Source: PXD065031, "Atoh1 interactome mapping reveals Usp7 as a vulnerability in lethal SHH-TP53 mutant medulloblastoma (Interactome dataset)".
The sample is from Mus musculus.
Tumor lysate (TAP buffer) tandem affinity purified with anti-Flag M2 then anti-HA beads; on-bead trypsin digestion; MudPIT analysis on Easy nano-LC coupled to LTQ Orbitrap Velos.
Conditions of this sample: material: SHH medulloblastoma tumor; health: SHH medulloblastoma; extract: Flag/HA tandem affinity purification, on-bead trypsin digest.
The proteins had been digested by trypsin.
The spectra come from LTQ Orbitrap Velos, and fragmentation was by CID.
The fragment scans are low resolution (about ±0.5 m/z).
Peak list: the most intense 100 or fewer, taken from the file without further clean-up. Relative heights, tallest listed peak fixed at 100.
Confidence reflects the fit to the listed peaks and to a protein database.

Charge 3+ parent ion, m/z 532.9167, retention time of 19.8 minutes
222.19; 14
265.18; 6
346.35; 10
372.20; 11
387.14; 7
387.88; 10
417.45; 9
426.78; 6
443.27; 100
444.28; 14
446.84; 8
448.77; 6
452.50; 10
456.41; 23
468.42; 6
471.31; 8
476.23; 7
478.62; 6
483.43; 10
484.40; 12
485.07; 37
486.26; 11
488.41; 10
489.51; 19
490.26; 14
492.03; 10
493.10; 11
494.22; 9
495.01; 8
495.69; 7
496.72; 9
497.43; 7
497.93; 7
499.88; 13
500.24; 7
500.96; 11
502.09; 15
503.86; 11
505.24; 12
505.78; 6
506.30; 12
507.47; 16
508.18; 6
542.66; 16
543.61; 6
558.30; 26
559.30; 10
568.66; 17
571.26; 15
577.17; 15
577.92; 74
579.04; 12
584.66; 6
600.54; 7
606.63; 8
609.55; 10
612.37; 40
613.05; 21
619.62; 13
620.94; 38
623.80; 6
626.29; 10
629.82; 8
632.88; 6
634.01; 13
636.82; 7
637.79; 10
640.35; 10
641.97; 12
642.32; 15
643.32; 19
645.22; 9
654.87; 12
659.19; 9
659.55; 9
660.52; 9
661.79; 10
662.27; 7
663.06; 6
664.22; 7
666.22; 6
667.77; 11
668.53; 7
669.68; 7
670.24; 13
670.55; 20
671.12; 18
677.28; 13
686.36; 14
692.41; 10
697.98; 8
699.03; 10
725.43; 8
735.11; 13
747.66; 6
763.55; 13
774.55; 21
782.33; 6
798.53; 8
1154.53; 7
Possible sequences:
1) AGEVRPN(deam)GEGADPGGGR: 98%
Modified residues: deamidation on N7
Molecular formula: C63H101N23O26
Calculated mass: 1595.7288 Da
Matched intensity: 33%
Residues whose order the peaks leave open: R5-N7, G15-R17
Peak assignments: y4+ 346.35; y5+ 443.27; y6+ 558.30; y8+ 686.36; y13++ 620.94; y14++ 670.55; y15++ 735.11; y16++ 763.55; b7+ 725.43; b8+ 782.33; b9++ 456.41; b10++ 485.07; b12+ 1154.53; b12++ 577.92; b13++ 626.29; b14++ 654.87; y5+ iso1 444.28; y6+ iso1 559.30